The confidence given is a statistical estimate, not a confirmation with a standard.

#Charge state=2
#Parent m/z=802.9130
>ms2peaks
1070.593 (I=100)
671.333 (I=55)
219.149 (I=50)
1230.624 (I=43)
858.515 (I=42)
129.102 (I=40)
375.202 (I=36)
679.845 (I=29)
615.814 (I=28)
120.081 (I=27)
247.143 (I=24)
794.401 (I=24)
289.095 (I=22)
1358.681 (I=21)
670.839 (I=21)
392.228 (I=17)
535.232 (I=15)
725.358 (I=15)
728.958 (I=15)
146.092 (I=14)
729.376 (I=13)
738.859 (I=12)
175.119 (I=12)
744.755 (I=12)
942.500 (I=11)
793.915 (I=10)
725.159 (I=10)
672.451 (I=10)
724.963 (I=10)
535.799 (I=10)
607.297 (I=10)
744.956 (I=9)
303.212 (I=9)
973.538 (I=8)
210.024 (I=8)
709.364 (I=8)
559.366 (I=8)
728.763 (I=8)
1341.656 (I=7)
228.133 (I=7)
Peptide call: FVQC[+57.0215]PDGELQKRK
Confidence in the match: 99%
Chemical formula: C69H113N21O21S
Bonds covered: 9 of 12
Source protein: RuvB-like 2 (Ruvbl2, Q9WTM5)
Species: Mus musculus
Residues whose order the peaks leave open: G7-E8, Q10-K11, R12-K13
Peak labels: F immonium = 120.08; y1-H2O = 129.10; a2 = 219.15; int. VQ = 228.13; b2 = 247.14; int. QC[+57.0215] = 289.10; y2 = 303.21; b3 = 375.20; b4 = 535.23; y9++ = 535.80; y4 = 559.37; y10-NH3++ = 607.30; y10++ = 615.81; y11-H2O++ = 670.84; y11-NH3++ = 671.33; y5 = 672.45; y11++ = 679.85; y12++ = 729.38; p-NH3++ = 794.40; y7 = 858.52; y8 = 973.54; y9 = 1070.59; y10 = 1230.62; y11-NH3 = 1341.66; y11 = 1358.68

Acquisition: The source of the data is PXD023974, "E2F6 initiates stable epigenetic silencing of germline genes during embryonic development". Sampled organism(s): Mus musculus. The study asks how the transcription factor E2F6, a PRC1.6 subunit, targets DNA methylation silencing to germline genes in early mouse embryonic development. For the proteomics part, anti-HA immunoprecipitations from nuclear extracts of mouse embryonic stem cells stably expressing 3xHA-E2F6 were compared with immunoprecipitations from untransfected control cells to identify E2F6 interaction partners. Recorded for this sample: strain: E14TG2a embryonic stem cells; material: nuclear extract; genotype: 3xHA-E2F6 expressing; treatment: anti-HA immunoprecipitation. Recorded on Q Exactive Plus.